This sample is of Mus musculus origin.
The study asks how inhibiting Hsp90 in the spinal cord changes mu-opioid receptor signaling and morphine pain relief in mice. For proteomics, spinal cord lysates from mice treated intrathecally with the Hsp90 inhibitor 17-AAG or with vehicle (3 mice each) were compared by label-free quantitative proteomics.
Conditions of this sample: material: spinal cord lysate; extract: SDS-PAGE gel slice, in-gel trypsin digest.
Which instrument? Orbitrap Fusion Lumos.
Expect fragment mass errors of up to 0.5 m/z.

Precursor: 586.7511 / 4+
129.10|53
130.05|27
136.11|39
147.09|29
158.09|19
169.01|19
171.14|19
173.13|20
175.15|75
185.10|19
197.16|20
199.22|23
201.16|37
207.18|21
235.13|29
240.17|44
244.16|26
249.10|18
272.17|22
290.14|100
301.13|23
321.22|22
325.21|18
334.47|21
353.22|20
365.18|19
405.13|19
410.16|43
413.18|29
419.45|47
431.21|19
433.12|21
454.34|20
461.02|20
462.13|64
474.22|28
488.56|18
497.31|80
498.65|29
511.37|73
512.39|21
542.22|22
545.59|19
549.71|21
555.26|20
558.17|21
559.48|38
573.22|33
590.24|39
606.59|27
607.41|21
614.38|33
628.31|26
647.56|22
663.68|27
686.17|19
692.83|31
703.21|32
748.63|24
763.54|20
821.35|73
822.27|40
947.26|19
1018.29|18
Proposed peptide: S[Phospho]QGDSNPAAIPHAAEDIQGDDR
Estimated probability: 65%
Competing matches: SQGDS[Phospho]NPAAIPHAAEDIQGDDR (prob. 30%)
The fragments leave the site open.
Fragment matches (top candidate): 290.14 y2, 175.15 y1, 821.35 b16^2, 462.13 y4, 590.24 y5, 559.48 y16^3 or b11^2, 573.22 y5-NH3, 703.21 y6, 663.68 b13^2, 628.31 b12^2, 555.26 b5, 353.22 b3, 947.26 y8, 405.13 y3, 158.09 y1-NH3, 1018.29 y9